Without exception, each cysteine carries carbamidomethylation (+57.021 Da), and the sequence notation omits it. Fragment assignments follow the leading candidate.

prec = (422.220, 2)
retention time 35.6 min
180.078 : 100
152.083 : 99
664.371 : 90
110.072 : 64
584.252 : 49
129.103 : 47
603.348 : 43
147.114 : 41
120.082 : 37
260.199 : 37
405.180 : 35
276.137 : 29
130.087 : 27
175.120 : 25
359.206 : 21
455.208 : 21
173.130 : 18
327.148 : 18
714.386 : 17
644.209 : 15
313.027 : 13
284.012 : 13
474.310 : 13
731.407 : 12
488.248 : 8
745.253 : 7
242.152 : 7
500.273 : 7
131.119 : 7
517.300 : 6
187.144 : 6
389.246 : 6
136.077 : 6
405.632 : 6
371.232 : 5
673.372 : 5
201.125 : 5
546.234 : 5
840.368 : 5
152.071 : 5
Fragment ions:
ion	m/z
Imm-H	110.07
Imm-F	120.08
y1-H2O	129.10
y1-NH3	130.09
y1	147.11
a1	152.08
b1	180.08
y2	260.20
int. FQ	276.14
b2	327.15
y3-H2O	371.23
y3	389.25
int. FQE	405.18
b3	455.21
y4-NH3	500.27
y4	517.30
b4	584.25
y5	664.37
Top hit: (+42.01)-HFQELK
Confidence: 0.90
Modifications: acetylation on the N-terminus
Molecular formula: C39H58N10O11
Theoretical neutral mass: 842.4287 Da
Explained intensity: 73%
Bond coverage: 5 of 5
Protein: Noelin-3 (OLFM3, Q96PB7)
Precursor neutral mass: 842.425 Da
Order not shown by the fragments: none

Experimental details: The sample was prepared from Homo sapiens. Digestion of the proteins employed trypsin. Fragmentation | HCD.